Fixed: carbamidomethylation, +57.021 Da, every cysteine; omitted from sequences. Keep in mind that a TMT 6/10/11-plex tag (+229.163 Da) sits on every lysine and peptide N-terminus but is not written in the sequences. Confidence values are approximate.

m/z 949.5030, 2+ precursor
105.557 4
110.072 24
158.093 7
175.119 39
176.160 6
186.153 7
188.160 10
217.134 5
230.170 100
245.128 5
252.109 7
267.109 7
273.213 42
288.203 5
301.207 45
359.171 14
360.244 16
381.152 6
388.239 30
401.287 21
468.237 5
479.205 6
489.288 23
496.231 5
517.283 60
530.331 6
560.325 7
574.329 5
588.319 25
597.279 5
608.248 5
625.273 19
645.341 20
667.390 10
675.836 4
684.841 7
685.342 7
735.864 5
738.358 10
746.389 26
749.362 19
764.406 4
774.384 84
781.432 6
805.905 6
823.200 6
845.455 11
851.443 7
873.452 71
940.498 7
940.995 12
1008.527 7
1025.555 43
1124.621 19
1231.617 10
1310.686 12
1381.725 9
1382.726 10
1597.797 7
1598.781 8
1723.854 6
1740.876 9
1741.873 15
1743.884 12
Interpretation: ASEAGEVPFNHEILR
Confidence in the match: near certain
Also possible: none
Modifications: only the fixed ones
Monoisotopic mass: 1896.9897 Da
Bond coverage: 13 of 14
From protein: COP9 signalosome complex subunit 6 (Cops6, O88545)
Protein positions: 241-255
Species: Mus musculus
Precursor neutral mass: 1896.991 Da
Ions assigned:
y1	175.119
y2	288.203
y3	401.287
y4	530.331
y5	667.390
y6	781.432
y8	1025.555
y9	1124.621
y11	1310.686
y12	1381.725
y14	1597.797
b1	301.207
b2	388.239
b3	517.283
b4	588.319
b5	645.341
b6	774.384
b7	873.452
b10	1231.617
b11++	684.841
b12++	749.362
b13++	805.905
y1-NH3	158.093
y6-NH3	764.406
y8-NH3	1008.527
b11-H2O++	675.836
a1	273.213
a2	360.244
a3	489.288
a4	560.325
a6	746.389
a7	845.455
parent-H2O++	940.498
parent-NH3++	940.995
int PF-CO	217.134
int PF	245.128
int NH	252.109
int HE	267.109
int PFN	359.171
int NHE	381.152
int PFNH	496.231
int PFNHE	625.273
int PFNHEI	738.358
H immonium	110.072
tag ion	230.170
b11++ M+1	685.342
y12 M+1	1382.726

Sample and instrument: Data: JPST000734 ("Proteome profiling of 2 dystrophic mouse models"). Taxon: Mus musculus. Conditions of this sample: strain: C57BL/6 background; material: tibialis anterior muscle; health: mixed: healthy and Duchenne muscular dystrophy models; time: 16 weeks of age; multiplexed genotypes: wild type, mdx, mdx52 (3 mice each); fraction: IEF fraction 62. The digestion used trypsin. MS/MS on Q Exactive, fragmentation by HCD.